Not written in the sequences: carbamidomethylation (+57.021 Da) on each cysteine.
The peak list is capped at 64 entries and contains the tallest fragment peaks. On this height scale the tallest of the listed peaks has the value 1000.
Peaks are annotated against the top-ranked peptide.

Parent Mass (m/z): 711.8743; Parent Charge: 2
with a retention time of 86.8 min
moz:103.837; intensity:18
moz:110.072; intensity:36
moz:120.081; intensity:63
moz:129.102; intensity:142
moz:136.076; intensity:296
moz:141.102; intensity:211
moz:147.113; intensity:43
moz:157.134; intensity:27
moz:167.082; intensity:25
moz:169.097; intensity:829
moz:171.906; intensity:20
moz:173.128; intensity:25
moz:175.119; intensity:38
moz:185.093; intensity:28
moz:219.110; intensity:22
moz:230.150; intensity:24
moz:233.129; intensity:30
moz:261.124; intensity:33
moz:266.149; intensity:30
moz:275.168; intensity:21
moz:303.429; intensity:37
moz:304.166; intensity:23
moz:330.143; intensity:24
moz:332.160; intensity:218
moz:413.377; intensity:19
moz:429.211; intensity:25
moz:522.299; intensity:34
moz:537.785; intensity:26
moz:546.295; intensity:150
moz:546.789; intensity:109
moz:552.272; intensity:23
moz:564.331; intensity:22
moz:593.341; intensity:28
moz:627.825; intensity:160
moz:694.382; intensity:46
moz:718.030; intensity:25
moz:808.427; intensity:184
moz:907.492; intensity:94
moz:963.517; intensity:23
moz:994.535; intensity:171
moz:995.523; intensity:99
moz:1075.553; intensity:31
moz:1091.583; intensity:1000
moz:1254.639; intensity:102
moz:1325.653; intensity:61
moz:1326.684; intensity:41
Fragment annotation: 175.12 -> y1; 522.30 -> y4; 593.34 -> y5; 694.38 -> y6; 808.43 -> y7; 907.49 -> y8; 994.54 -> y9; 1091.58 -> y10; 546.30 -> y10(2+); 1254.64 -> y11; 627.83 -> y11(2+); 169.10 -> b2; 332.16 -> b3; 429.21 -> b4; 537.79 -> y10-NH3(2+); 141.10 -> a2; 304.17 -> a3; 167.08 -> int(PS-H2O); 185.09 -> int(PS); 233.13 -> int(YP-CO); 261.12 -> int(YP); 120.08 -> Imm-F; 136.08 -> Imm-Y
Rank 1: PAYPSVNTASFIR (99%)
Modified residues: none
Elemental formula: C65H99N17O19
Monoisotopic mass: 1421.7303 Da
Matched intensity: 80%
Bonds covered: 9 of 12
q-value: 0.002
From protein: Inner spore coat protein (BATR1942_13715, A0ABM5M0W4)
Position in protein: 26-38
Taxon: Bacillus atrophaeus
Precursor neutral mass: 1421.734 Da
Cleavage: one end was not made by the enzyme
Order not shown by the fragments: P1-A2, S10-I12

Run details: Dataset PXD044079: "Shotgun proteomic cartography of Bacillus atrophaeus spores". The sample was sourced from Bacillus atrophaeus ATCC 9372. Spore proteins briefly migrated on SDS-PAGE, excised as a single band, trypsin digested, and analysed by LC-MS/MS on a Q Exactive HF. The sample: strain: ATCC 9372; material: spores; extract: SDS-PAGE single band, trypsin digest. Cleavage enzyme: trypsin. Acquired on Q Exactive HF.